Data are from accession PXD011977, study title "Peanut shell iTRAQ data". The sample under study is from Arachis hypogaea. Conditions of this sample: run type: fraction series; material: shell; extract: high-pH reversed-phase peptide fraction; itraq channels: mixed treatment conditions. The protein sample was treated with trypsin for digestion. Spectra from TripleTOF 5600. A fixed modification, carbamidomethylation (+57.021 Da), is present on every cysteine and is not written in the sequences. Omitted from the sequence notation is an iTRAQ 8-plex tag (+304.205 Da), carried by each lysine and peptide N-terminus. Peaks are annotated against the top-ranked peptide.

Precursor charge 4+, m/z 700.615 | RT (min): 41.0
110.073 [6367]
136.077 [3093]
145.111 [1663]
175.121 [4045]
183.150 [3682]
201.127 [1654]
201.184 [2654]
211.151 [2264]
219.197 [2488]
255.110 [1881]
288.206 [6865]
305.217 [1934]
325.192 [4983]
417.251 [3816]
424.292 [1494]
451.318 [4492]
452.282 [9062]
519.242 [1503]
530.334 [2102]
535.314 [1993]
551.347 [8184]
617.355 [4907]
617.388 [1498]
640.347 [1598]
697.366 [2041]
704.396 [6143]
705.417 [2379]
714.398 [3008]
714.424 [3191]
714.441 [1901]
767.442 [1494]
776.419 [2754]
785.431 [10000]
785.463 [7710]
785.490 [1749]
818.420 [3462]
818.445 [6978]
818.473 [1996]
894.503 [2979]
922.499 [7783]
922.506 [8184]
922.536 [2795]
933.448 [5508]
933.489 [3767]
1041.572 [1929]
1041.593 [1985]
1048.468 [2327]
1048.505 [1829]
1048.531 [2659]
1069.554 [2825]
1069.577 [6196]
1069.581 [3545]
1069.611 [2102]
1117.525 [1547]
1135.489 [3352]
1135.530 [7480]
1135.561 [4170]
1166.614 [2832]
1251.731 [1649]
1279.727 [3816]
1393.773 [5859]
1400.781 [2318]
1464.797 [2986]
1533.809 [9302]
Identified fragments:
110.073,H immonium
136.077,Y immonium
175.121,y1
288.206,y2
305.217,intact tag
325.192,int(PIN)
417.251,y3
424.292,a1
452.282,b1
519.242,int(YAHF)
530.334,y4
551.347,b2
617.355,y5
704.396,y6
714.424,b3
767.442,b4-H2O
776.419,b11++
785.463,b4
818.445,y7
922.506,b5
933.448,y8
1041.593,a6
1048.505,y9
1048.531,b16++
1069.577,b6
1117.525,y10-H2O
1135.530,y10
1135.561,b18++
1166.614,b7
1251.731,a8
1279.727,b8
1393.773,b9
1464.797,b10
1533.809,b11-H2O
Possible sequences:
#1 FVYAHFPINASISN(+0.98)N(+0.98)NSSIEIR (80%)
#2 FVYAHFPINASISN(+0.98)NN(+0.98)SSIEIR (10%)
#3 FVYAHFPINASISNN(+0.98)N(+0.98)SSIEIR (5%)
Neutral mass: 2798.431 Da